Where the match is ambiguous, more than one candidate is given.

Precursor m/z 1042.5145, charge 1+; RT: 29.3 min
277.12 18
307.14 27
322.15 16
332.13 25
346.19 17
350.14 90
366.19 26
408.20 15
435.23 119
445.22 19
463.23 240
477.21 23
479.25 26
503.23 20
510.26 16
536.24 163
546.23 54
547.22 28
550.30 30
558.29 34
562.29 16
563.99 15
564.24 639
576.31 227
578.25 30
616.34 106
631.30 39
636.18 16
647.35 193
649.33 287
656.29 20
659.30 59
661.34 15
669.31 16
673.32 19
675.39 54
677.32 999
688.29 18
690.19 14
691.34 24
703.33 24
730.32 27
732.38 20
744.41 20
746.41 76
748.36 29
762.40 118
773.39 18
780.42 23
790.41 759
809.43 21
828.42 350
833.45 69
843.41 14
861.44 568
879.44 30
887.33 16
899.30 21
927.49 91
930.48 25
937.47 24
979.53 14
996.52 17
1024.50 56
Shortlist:
1. DVPDHIIAY, very high
Elemental formula: C48H71N11O15
Theoretical neutral mass: 1041.5131 Da
Share of listed intensity explained: 78%
Observed mass: 1041.507 Da
Stretches of unproven order: D1-V2, P3-D4
Annotation:
350.14 → int PDH
463.23 → int PDHI
479.25 → int DHII
536.24 → a5
564.24 → b5
576.31 → int PDHII
616.34 → y5
647.35 → int PDHIIA
649.33 → a6
677.32 → b6
762.40 → a7
790.41 → b7
828.42 → y7
833.45 → a8
861.44 → b8
1024.50 → p-H2O

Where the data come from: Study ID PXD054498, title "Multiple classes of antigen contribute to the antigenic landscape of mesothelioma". Biological source: Homo sapiens. Recorded for this sample: material: pleural effusion cells; clinical group: epithelioid malignant pleural mesothelioma; extract: HLA class I peptides (W6/32 immunoprecipitation). Keep in mind that nobody digested this sample with a protease before measuring it. What were the spectra measured on? Bruker Daltonics timsTOF series.